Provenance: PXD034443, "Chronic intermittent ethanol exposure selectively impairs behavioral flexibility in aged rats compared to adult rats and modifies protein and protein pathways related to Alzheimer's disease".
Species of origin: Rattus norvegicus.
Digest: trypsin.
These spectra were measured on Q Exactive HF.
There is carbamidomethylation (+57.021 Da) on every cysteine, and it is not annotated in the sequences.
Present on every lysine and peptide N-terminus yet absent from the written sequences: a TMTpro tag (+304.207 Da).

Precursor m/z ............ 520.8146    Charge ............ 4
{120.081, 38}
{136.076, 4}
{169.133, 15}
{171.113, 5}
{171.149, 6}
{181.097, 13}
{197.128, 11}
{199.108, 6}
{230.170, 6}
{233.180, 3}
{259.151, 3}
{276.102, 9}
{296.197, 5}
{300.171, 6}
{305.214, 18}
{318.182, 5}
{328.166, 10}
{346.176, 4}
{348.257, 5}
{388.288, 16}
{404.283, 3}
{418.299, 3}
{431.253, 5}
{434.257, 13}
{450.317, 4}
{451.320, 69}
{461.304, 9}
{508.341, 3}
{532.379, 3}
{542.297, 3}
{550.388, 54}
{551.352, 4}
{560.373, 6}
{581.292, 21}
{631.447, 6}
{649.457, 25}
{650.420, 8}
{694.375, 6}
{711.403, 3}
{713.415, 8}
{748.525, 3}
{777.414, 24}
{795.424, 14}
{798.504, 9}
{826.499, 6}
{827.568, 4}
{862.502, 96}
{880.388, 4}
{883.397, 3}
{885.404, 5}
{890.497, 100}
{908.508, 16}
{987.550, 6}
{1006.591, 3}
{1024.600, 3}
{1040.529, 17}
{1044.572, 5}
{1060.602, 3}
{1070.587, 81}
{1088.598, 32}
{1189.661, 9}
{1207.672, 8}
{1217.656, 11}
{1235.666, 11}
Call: no confident match
Measured neutral mass: 2079.229 Da